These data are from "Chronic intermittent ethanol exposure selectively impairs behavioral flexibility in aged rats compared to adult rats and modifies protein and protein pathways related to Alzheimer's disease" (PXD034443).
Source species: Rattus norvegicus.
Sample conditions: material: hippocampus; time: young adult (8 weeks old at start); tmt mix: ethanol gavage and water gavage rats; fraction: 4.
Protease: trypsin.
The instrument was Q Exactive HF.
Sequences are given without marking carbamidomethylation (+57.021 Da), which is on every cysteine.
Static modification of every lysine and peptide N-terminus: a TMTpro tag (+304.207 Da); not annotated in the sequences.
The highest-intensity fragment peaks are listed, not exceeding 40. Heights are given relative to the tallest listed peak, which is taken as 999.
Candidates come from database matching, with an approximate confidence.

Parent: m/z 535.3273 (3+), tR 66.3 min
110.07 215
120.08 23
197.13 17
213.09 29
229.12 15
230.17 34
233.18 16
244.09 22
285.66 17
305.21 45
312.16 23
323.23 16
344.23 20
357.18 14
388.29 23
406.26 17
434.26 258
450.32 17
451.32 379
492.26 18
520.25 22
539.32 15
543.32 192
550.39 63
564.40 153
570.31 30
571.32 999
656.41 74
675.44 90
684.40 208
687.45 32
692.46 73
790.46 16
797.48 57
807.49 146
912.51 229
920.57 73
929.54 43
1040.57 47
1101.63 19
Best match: EHILDQLK (prob. 0.99)
Modifications: only the fixed ones
Monoisotopic mass: 1602.9590 Da
Explained intensity: 87%
Backbone bonds with an ion: 7 of 7
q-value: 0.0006
From protein: Vacuolar protein sorting 13 homolog C (Vps13c, A0A8I5ZMR7)
Taxon: Rattus norvegicus
Measured neutral mass: 1602.960 Da
Residues the ladder does not order: none
Peak labels: 571.32 -> b2, 451.32 -> y1, 434.26 -> b1, 912.51 -> b5, 110.07 -> imm H, 684.40 -> b3, 543.32 -> a2, 564.40 -> y2, 807.49 -> y4, 675.44 -> y3-17, 656.41 -> a3, 920.57 -> y5, 692.46 -> y3, 797.48 -> b4, 1040.57 -> b6, 305.21 -> cleaved tag, 244.09 -> internal DQ, 406.26 -> a1, 790.46 -> y4-17, 229.12 -> internal LD, 357.18 -> internal LDQ